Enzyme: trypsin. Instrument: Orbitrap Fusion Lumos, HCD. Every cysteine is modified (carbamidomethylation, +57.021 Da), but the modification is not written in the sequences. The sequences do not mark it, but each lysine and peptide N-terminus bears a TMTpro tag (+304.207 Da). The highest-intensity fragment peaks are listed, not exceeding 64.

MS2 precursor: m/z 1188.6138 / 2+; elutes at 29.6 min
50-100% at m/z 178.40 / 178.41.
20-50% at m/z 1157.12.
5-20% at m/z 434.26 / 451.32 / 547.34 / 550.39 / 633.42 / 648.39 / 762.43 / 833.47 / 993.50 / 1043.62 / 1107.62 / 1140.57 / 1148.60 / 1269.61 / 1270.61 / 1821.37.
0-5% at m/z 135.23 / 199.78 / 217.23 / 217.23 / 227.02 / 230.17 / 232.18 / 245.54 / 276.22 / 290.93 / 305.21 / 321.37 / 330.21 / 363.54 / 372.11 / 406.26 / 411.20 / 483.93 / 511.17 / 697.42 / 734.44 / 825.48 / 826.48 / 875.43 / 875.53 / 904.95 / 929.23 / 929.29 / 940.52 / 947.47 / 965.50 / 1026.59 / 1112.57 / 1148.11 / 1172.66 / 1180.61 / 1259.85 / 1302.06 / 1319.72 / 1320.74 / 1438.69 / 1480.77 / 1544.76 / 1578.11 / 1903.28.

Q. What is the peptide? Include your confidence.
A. EITNACFEPANQM[+15.9949]VK
Certainty: firm, 99%

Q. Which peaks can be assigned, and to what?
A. 451.32 y1; 550.39 y2; 697.42 y3; 825.48 y4; 1107.62 y7; 434.26 b1; 547.34 b2; 648.39 b3; 762.43 b4; 833.47 b5; 993.50 b6; 1140.57 b7; 1269.61 b8; 633.42 y3-CH4SO; 875.53 y5-CH4SO; 1043.62 y7-CH4SO; 1172.66 y8-CH4SO; 1319.72 y9-CH4SO; 406.26 a1; 734.44 a4; 965.50 a6; 1112.57 a7; 411.20 int. PANQ; 305.21 cleaved tag; 826.48 y4 M+1; 1270.61 b8 M+1

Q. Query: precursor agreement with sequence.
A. Error in ppm: +0.8 (calculated m/z 1188.6128).